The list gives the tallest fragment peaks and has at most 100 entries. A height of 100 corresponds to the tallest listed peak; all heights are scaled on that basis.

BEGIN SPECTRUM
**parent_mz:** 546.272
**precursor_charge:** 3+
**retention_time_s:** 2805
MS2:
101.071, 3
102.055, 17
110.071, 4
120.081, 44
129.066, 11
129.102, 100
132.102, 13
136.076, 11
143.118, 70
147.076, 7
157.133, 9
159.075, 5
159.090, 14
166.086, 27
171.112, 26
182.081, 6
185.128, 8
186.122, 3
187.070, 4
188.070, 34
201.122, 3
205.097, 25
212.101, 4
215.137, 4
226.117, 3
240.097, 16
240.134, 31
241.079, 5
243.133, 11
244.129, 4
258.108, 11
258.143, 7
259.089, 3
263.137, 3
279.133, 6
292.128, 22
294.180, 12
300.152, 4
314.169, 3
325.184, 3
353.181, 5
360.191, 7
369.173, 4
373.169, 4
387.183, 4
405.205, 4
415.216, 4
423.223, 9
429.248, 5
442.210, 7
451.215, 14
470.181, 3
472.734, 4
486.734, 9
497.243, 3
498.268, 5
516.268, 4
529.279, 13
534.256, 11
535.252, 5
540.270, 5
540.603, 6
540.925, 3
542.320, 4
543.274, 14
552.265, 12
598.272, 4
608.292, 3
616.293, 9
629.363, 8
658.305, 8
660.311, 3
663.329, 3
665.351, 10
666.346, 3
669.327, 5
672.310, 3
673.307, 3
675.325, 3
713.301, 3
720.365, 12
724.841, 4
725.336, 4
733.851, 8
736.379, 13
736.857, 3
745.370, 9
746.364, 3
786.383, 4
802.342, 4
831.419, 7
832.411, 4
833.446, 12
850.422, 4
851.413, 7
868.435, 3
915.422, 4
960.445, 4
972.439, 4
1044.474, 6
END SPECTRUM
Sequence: GLEKDDKDAIEEKF
ID confidence: 0.99
Mods: none
Source protein: Lon protease homolog, mitochondrial (LONP1, P36776)
Assigned peaks: immonium E (102.055), immonium F (120.081), a2 (143.118), y1 (166.086), b2 (171.112), b5-H2O(2+) (263.137), y2 (294.180), b3 (300.152), internal AIE (314.169), internal EKD (373.169), y3 (423.223), b8-H2O(2+) (442.210), b8(2+) (451.215), b9(2+) (486.734), y4-H2O (534.256), prec-H2O(3+) (540.270), prec-NH3(3+) (540.603), b5 (543.274), y4 (552.265), b6 (658.305), y5 (665.351), y11(2+) (669.327), y12-H2O(2+) (724.841), y12-NH3(2+) (725.336), y12(2+) (733.851), y6 (736.379), y7 (851.413)

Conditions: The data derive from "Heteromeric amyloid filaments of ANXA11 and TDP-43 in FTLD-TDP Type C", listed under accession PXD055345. Biological source: Homo sapiens. Conditions of this sample: material: prefrontal cortex, sarkosyl-insoluble filament extract; clinical group: FTLD-TDP type C; extract: sarkosyl-insoluble, chymotrypsin digest; fraction: 1. Cleavage enzyme: chymotrypsin. For these measurements the instrument was Q Exactive Plus and fragmentation was done by HCD.